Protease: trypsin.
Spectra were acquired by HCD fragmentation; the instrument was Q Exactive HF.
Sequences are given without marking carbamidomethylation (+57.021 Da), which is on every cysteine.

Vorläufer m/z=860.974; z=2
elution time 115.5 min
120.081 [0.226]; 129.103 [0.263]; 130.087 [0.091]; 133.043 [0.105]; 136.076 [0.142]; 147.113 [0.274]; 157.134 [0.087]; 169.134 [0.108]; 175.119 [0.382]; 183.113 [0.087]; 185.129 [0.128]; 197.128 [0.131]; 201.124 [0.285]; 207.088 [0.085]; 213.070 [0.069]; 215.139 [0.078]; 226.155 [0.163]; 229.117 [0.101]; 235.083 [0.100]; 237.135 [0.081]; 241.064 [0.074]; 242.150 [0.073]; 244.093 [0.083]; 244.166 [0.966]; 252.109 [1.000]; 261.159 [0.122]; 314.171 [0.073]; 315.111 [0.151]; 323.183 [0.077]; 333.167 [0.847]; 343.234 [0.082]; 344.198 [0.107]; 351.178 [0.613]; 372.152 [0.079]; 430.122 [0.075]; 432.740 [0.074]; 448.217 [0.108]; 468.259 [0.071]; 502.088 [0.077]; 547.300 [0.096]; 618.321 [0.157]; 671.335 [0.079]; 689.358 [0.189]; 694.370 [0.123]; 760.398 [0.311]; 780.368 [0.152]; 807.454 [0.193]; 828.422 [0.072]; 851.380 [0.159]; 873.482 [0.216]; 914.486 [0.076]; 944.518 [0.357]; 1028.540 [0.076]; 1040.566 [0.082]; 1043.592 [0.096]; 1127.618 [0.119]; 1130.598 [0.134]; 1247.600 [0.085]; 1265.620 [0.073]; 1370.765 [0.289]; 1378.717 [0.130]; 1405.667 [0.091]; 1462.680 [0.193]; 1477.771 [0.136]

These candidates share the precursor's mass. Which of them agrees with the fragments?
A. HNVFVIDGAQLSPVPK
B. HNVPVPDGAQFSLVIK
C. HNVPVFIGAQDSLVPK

HNVPVFIGAQDSLVPK, labeled C.

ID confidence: confident
Ions assigned: y1 +K = 147.113, y2 +P = 244.166, y3 +V = 343.234, y9 = 914.486, y13 = 1370.765, b2 +HN = 252.109, b3 +V = 351.178, b5 +PV = 547.300, b6 +F = 694.370, b7 +I = 807.454, b8++ +G = 432.740, b9++ +A = 468.259, b12 +QDS = 1265.620, b13 +L = 1378.717, b14 +V = 1477.771, y1-H2O = 129.103, y1-NH3 = 130.087, y2-H2O = 226.155, b2-NH3 = 235.083, b3-H2O = 333.167, a3 = 323.183, int(VP-CO) = 169.134, int(SL-H2O) = 183.113, int(VP) = 197.128, int(SL) = 201.124, int(IGA) = 242.150, int(QD) = 244.093, int(FI) = 261.159, int(PVF) = 344.198, int(GAQD) = 372.152, imm(F) = 120.081